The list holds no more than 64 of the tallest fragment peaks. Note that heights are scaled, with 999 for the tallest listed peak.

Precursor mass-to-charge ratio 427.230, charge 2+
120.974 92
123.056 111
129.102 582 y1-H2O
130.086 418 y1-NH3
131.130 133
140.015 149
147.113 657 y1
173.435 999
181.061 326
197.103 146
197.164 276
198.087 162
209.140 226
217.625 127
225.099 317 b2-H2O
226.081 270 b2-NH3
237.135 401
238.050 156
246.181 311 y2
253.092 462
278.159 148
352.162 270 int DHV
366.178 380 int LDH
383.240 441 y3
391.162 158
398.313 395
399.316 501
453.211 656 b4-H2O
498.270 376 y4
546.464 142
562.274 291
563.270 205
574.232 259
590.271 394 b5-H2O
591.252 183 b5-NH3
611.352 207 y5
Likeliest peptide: QNLDHVK - firm
Formula: C36H60N12O12 | Monoisotopic mass: 852.4454 Da | Intensity explained: 48% | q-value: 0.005 | Protein: Piwi-like protein 1 (Piwil1, Q9JMB7) | Protein's organism: Mus musculus | Precursor neutral mass: 852.445 Da | Residues the ladder does not order: Q1-N2

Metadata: The sample is from Mus musculus. Sample details: material: testis lysate; treatment: SLX/SLXL1 antibody immunoprecipitation. The digestion used trypsin. MS/MS fragmentation: HCD.